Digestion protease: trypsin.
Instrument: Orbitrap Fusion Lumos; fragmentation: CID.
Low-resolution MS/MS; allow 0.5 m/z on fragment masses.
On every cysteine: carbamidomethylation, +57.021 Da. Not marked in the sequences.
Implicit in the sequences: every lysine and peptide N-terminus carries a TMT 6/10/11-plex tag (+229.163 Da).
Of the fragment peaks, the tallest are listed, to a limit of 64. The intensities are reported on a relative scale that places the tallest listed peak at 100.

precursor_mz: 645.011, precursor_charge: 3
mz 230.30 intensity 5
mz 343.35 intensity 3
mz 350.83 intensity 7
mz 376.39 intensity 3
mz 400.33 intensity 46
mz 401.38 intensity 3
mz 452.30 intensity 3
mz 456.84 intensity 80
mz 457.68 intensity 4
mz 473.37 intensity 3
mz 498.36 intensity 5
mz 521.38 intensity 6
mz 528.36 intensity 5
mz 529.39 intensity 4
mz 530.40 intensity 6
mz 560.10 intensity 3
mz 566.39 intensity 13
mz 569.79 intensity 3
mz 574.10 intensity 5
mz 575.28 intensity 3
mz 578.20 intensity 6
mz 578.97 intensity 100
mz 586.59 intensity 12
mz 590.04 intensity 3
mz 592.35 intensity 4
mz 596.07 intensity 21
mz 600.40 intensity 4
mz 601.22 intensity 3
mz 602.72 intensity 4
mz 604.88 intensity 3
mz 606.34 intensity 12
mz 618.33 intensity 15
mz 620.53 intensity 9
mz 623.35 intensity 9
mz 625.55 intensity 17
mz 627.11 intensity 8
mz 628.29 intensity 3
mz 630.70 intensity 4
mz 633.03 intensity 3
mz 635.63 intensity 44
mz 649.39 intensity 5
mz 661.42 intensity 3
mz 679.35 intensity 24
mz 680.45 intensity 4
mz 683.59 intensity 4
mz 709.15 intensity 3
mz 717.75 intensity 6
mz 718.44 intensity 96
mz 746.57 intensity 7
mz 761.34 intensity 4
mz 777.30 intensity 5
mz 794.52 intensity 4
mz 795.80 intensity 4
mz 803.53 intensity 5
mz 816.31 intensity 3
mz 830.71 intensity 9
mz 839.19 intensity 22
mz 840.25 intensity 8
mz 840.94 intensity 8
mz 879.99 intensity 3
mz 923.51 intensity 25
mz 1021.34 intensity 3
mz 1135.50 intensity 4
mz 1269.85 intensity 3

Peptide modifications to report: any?
Modified: yes (phosphorylation on S9).

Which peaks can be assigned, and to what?
400.33 is y4, 777.30 is y7 +LPS[Phospho], 1021.34 is y9 +ED, 343.35 is b1 +I, 456.84 is b4^2+ +KPD, 578.97 is b6^2+ +ED, 1269.85 is b7 +L, 635.63 is b7^2+, 879.99 is b12^2+, 566.39 is y6-H3PO4, 679.35 is y7-H3PO4, 794.52 is y8-H3PO4, 923.51 is y9-H3PO4, 1135.50 is y11-H3PO4, 718.44 is b9-H3PO4^2+, 401.38 is y4 M+1, 680.45 is y7-H3PO4 M+1

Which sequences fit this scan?
IKPDEDLPS[Phospho]PGAR
Chance of being right: 0.99
Other contenders: none

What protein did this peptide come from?
Transcriptional activator GLI3 (GLI3, P10071), residues 437 to 449.

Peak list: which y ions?
y4, y7 and y9.